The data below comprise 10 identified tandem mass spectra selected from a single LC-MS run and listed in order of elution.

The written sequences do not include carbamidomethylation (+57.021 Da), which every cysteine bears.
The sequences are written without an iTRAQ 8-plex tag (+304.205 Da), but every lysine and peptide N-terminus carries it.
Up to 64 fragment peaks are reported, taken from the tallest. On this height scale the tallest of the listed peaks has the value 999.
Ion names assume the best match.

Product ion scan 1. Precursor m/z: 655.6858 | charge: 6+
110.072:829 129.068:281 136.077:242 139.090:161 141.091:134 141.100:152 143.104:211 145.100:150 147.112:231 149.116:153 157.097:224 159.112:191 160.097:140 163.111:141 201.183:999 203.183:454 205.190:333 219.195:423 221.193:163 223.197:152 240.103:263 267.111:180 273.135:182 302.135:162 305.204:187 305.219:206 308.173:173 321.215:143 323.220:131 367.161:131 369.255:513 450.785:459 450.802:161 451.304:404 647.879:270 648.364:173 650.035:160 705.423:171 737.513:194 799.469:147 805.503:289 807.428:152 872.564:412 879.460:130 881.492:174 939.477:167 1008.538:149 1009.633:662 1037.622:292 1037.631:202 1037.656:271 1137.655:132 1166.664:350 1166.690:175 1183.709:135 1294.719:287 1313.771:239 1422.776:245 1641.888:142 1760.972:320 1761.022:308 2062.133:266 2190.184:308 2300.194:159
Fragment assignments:
m/z 110.072: Imm-H
m/z 1009.633: a3
m/z 369.255: b1^2
m/z 450.785: b2^2
m/z 872.564: a2
m/z 1761.022: y14
m/z 2190.184: y18
m/z 805.503: y5
m/z 1294.719: b5
m/z 647.879: b5^2
m/z 2062.133: y17
m/z 1422.776: b6
m/z 136.077: Imm-Y
m/z 1313.771: y10
m/z 1037.631: b3
m/z 737.513: b1
m/z 1166.690: b4
m/z 302.135: int. DSV
m/z 807.428: y20^3
Likeliest peptide: KYHEQQSTEQDSVFGSRPSPARPVSAK
ID confidence: 0.90
Other candidates: n/a

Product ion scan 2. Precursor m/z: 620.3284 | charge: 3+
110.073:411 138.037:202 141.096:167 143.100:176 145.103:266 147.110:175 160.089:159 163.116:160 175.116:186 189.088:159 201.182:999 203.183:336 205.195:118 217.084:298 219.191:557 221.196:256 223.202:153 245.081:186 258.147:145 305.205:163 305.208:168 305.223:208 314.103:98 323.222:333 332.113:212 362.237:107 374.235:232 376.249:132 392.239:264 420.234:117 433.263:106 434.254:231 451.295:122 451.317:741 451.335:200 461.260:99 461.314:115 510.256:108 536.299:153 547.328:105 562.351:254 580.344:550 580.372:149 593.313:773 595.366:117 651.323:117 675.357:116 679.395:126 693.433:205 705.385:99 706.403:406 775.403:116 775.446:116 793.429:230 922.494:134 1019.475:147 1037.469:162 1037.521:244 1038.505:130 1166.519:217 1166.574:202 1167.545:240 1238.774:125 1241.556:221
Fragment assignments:
m/z 593.313: b4
m/z 451.317: y1
m/z 706.403: b5
m/z 392.239: b1
m/z 562.351: y2-18
m/z 1037.521: b8
m/z 793.429: b6
m/z 693.433: y3
m/z 536.299: b3
m/z 1019.475: b8-18
m/z 922.494: b7
m/z 461.260: b2-18
Likeliest peptide: SSGGLSEDEIEK
ID confidence: 0.99
Other candidates: n/a

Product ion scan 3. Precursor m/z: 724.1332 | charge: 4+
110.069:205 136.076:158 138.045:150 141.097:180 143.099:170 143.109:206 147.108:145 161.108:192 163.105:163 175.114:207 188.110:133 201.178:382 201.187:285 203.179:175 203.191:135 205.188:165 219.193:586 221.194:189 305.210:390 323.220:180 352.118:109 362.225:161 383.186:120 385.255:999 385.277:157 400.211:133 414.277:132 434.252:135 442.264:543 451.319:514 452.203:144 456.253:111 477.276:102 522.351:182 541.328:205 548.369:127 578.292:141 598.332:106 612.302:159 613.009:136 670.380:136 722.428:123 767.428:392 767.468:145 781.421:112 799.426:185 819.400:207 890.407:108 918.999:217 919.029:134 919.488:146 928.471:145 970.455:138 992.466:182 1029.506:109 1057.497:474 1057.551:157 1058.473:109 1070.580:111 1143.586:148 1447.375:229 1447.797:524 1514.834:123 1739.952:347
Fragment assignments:
m/z 385.255: y3
m/z 442.264: b1
m/z 1057.497: b6
m/z 767.428: y7
m/z 305.210: cleaved tag
m/z 1739.952: y13
m/z 918.999: y14^2
m/z 541.328: b2
m/z 110.069: Imm-H
m/z 799.426: b4
m/z 928.471: b5
m/z 613.009: y14^3
m/z 670.380: b3
m/z 400.211: b4^2
m/z 414.277: a1
m/z 1514.834: y11
m/z 781.421: b4-18
m/z 1029.506: a6
Likeliest peptide: HVEEEEPPQEDAKPIGDPIR
ID confidence: 0.90
Other candidates: n/a

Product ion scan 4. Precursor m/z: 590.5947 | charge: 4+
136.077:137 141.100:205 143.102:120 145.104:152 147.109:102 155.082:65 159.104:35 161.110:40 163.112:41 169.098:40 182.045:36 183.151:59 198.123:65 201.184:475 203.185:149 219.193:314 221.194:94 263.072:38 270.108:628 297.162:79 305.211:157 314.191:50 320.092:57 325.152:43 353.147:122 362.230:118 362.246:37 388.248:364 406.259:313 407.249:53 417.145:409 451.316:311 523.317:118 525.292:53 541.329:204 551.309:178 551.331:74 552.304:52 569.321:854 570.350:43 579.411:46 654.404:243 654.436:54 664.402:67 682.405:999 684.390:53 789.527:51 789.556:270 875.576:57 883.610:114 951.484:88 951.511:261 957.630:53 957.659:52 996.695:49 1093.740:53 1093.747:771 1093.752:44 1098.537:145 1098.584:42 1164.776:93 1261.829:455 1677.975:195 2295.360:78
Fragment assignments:
m/z 682.405: b3
m/z 569.321: b2
m/z 270.108: int. PGD
m/z 1261.829: y6
m/z 417.145: int. PGDM[+15.9949]
m/z 406.259: b1
m/z 451.316: y1
m/z 951.511: b6
m/z 654.404: a3
m/z 141.100: int. PA-28
m/z 541.329: a2
m/z 1677.975: y10
m/z 551.309: b2-18
m/z 305.211: cleaved tag
m/z 1098.537: b7
m/z 136.077: Imm-Y
m/z 883.610: y2
m/z 1164.776: y5
m/z 664.402: b3-18
m/z 155.082: int. PG
m/z 320.092: int. GDM[+15.9949]
m/z 996.695: y3
m/z 1093.752: y4
m/z 169.098: int. PA
Likeliest peptide: TYLPGDM[+15.9949]PAPLKK
ID confidence: 0.99
Other candidates: n/a

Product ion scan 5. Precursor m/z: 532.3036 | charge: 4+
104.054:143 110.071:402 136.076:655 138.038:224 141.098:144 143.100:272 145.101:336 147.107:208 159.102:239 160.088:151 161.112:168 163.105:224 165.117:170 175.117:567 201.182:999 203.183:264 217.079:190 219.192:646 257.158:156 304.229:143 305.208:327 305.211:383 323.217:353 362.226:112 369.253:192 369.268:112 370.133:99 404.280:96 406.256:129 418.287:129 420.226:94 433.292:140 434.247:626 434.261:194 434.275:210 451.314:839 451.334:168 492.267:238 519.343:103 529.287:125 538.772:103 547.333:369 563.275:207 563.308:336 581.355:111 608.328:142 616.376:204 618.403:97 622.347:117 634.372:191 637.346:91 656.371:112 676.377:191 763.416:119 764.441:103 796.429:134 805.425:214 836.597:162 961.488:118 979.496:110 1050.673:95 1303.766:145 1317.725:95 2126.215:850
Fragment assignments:
m/z 2126.215: prec
m/z 175.117: y1
m/z 305.211: cleaved tag
m/z 563.308: y5
m/z 492.267: y4
m/z 805.425: y7
m/z 369.253: b1^2
m/z 676.377: y6
m/z 836.597: b2
m/z 257.158: y2-17
m/z 104.054: Imm-M
m/z 538.772: y9^2
m/z 1050.673: b4
Likeliest peptide: KVVDRDEIASMVR
ID confidence: 0.99
Other candidates: n/a

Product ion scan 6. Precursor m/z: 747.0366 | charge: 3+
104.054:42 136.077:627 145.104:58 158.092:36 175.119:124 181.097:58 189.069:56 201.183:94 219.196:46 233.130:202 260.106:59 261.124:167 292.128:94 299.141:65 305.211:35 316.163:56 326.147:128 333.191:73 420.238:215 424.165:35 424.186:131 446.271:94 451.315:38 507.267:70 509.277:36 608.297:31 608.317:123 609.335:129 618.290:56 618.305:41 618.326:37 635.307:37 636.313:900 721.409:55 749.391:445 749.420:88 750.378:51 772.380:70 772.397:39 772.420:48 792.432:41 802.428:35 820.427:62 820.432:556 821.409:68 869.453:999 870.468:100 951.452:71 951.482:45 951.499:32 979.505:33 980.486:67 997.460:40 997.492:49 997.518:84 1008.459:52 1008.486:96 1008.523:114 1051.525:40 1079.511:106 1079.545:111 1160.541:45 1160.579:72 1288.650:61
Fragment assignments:
m/z 869.453: y7
m/z 636.313: b3
m/z 136.077: Imm-Y
m/z 820.432: b5
m/z 749.391: b4
m/z 420.238: b1
m/z 233.130: int. PY-28
m/z 261.124: int. PY
m/z 424.186: int. PYY
m/z 609.335: y5
m/z 175.119: y1
m/z 608.317: a3
m/z 1079.545: b8
m/z 1008.486: b7
m/z 292.128: int. YQ
m/z 446.271: y4
m/z 997.518: y8
m/z 333.191: y3
m/z 1160.579: y9
m/z 507.267: b2
m/z 980.486: y8-17
m/z 1288.650: y11
m/z 260.106: int. AMG
m/z 189.069: int. MG
m/z 316.163: y3-17
m/z 951.482: b6
m/z 104.054: Imm-M
m/z 618.305: b3-18
m/z 772.397: y6
m/z 158.092: y1-17
m/z 305.211: cleaved tag
m/z 802.428: b5-18
m/z 979.505: y8-18
Likeliest peptide: DSEIAMGAYQPYYLSAR
ID confidence: 0.99
Other candidates: n/a

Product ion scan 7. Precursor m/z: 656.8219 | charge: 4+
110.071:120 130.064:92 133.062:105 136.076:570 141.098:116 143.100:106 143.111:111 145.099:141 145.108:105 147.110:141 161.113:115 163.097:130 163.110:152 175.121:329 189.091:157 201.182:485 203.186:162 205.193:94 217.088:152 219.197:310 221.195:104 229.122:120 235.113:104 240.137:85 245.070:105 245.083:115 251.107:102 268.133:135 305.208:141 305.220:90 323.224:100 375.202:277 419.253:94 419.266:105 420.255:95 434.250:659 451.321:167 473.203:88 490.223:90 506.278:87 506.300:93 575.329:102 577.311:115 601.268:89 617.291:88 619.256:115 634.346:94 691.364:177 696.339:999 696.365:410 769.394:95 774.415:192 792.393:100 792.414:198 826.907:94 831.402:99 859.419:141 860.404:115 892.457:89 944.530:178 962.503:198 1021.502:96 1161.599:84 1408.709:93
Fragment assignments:
m/z 696.339: b3
m/z 434.250: b1
m/z 136.076: Imm-Y
m/z 175.121: y1
m/z 375.202: y3
m/z 859.419: b4
m/z 619.256: y5
m/z 769.394: y10^2
m/z 826.907: y11^2
m/z 1408.709: y9
m/z 490.223: y4
m/z 601.268: y5-18
m/z 473.203: y4-17
Likeliest peptide: EFDYLDEVEEKEDAER
ID confidence: 0.99
Other candidates: n/a

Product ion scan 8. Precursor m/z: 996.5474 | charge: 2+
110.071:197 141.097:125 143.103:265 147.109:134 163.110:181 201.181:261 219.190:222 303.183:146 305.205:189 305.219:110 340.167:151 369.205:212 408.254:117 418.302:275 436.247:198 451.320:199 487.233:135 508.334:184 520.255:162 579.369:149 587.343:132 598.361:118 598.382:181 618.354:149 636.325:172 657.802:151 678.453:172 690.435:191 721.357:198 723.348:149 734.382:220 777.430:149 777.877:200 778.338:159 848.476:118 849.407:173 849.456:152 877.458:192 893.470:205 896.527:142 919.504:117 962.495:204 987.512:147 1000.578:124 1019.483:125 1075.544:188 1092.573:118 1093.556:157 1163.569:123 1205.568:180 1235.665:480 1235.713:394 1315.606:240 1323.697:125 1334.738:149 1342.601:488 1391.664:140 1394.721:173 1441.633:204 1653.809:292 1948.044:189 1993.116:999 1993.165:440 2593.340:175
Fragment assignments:
m/z 893.470: b6
m/z 451.320: y1
m/z 436.247: b1
m/z 598.382: y2
m/z 1394.721: b11
m/z 636.325: b3
m/z 1000.578: y6
m/z 408.254: a1
Likeliest peptide: MAESLGVVSTDFK
ID confidence: 0.90
Other candidates: n/a

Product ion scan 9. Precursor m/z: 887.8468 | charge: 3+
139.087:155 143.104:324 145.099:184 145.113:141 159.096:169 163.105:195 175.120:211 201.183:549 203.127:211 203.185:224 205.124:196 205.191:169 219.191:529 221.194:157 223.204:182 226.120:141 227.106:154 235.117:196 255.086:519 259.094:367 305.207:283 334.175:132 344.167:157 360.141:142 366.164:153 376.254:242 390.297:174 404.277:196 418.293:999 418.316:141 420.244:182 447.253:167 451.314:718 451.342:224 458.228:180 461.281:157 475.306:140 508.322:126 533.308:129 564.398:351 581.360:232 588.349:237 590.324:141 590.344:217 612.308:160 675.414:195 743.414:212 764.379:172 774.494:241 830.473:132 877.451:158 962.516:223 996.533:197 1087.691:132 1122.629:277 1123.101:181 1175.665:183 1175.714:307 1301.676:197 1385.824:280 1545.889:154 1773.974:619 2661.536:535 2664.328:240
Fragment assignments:
m/z 418.293: b1
m/z 451.314: y1
m/z 2661.536: prec
m/z 564.398: y2
m/z 1175.714: y7
m/z 1385.824: y9
m/z 1122.629: y18^2
m/z 588.349: y7^2
m/z 1175.665: b9
m/z 390.297: a1
Likeliest peptide: IPSSNASTITPLPHMFVIK
ID confidence: 0.90
Other candidates: n/a

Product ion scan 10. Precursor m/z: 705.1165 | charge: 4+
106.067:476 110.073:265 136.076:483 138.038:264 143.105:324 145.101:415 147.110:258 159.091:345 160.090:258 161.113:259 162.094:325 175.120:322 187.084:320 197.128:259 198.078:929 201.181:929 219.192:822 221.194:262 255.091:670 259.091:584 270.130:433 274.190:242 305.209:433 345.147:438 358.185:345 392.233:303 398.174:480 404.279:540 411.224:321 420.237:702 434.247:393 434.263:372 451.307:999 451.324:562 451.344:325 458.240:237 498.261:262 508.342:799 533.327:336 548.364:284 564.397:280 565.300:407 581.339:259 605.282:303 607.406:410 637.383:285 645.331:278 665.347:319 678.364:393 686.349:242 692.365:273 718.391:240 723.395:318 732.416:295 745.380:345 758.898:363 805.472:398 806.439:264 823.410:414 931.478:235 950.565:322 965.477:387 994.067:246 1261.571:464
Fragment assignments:
m/z 1261.571: y12
m/z 823.410: y16^2
m/z 565.300: b2
m/z 434.263: b1
m/z 175.120: y1
m/z 605.282: y6-17
m/z 806.439: b4
Likeliest peptide: EMIQLGVPVVDAPLEGENMTGASR
ID confidence: 0.90
Other candidates: n/a

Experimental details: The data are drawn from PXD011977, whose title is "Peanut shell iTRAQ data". Sample from Arachis hypogaea. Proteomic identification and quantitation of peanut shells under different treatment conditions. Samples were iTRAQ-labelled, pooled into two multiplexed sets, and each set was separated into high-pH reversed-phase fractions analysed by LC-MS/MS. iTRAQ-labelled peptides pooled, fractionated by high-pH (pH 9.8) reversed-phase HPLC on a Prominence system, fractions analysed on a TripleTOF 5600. Recorded for this sample: run type: fraction series; material: shell; extract: high-pH reversed-phase peptide fraction; itraq channels: mixed treatment conditions. The sample was digested using trypsin. Run on TripleTOF 5600.